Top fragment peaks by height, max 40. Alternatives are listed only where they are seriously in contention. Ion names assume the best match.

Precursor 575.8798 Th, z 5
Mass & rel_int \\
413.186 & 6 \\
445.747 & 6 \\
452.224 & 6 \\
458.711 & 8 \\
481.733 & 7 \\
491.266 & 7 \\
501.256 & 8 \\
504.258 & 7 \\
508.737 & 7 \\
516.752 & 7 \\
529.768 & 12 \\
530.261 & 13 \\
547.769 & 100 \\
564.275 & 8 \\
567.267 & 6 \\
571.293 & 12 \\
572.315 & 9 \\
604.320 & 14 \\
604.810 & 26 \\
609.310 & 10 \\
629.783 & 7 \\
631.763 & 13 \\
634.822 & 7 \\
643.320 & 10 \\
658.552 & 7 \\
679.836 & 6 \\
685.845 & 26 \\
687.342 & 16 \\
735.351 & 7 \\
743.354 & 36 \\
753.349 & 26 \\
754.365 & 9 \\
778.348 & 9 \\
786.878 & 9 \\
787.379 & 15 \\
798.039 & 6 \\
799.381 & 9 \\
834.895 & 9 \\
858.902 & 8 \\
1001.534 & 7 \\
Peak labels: [(547.769, "y9++"), (604.320, "y10++ +I"), (685.845, "y11++ +Y"), (743.354, "y12++ +D"), (786.878, "y13++ +S"), (858.902, "y15++ +GS"), (1001.534, "b9"), (501.256, "b9++"), (529.768, "b10++ +G"), (753.349, "b15++"), (834.895, "b16++ +Y"), (778.348, "y13-NH3++"), (571.293, "b11-H2O++"), (643.320, "b13-H2O++"), (787.379, "y13++ iso1")]
What it could be:
1. LISHLHDGQGTGSSDYIPRPYDSTMK, probability 90%
Modified residues: none | Calculated monoisotopic mass: 2874.3607 Da | Matched intensity: 58% | Cleavages seen: 8 of 25 | Precursor neutral mass: 2874.363 Da

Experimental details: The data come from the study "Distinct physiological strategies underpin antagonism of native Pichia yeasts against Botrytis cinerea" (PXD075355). The study's record names Pichia kudriavzevii and Pichia kluyveri. The study examines the physiological strategies by which native Pichia yeasts antagonise the grey mould fungus Botrytis cinerea. Proteomes of Pichia kluyveri and Pichia kudriavzevii grown in mono-culture were profiled by label-free proteomics; only one run per species is deposited here. Sample conditions: material: cells from culture; treatment: mono-culture. The proteins underwent trypsin digestion. MS instrument: timsTOF Pro.